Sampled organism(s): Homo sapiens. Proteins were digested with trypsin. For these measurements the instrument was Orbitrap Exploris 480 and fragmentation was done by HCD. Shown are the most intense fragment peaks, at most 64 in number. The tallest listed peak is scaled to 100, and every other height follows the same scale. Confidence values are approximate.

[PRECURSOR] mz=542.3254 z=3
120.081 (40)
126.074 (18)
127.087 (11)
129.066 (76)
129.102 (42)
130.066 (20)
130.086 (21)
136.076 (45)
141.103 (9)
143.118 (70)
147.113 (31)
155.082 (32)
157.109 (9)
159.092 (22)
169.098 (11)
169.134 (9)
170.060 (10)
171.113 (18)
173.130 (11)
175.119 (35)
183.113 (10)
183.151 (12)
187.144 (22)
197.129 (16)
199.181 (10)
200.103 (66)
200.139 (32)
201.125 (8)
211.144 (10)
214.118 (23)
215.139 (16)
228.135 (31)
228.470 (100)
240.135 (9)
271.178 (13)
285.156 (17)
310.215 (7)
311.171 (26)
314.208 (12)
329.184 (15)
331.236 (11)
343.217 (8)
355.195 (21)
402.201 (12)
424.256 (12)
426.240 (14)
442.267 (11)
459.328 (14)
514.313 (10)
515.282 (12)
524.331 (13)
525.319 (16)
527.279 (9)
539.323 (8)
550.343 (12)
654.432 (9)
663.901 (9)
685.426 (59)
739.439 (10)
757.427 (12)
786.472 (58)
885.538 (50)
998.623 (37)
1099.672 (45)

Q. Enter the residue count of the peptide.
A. Residue count: 16.

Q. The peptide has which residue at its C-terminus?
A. Lysine, written K.

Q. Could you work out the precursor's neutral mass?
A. 1623.954 Da, where the mass equals 3 times (m/z − 1.00728).

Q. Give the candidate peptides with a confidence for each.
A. {"GAAVNLTLVTPEKAIK": 0.99}

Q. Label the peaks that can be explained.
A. 147.113 is y1; 331.236 is y3; 459.328 is y4; 685.426 is y6; 343.217 is y6++; 786.472 is y7; 885.538 is y8; 998.623 is y9; 1099.672 is y10; 550.343 is y10++; 663.901 is y12++; 129.066 is b2; 200.103 is b3; 129.102 is y1-H2O; 130.086 is y1-NH3; 314.208 is y3-NH3; 285.156 is AVN internal; 311.171 is NLT-H2O internal; 329.184 is NLT internal; 355.195 is PEK internal; 442.267 is NLTL internal; 539.323 is PEKAI internal

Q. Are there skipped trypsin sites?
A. Yes; the enzyme missed 1, after K13.

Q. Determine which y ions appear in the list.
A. y1, y3, y4, y6, y7, y8, y9, y10 and y12.

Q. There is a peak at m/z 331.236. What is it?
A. The peak at m/z 331.236 is the ion y3, which here means the last 3 residues (AIK), charge 1+.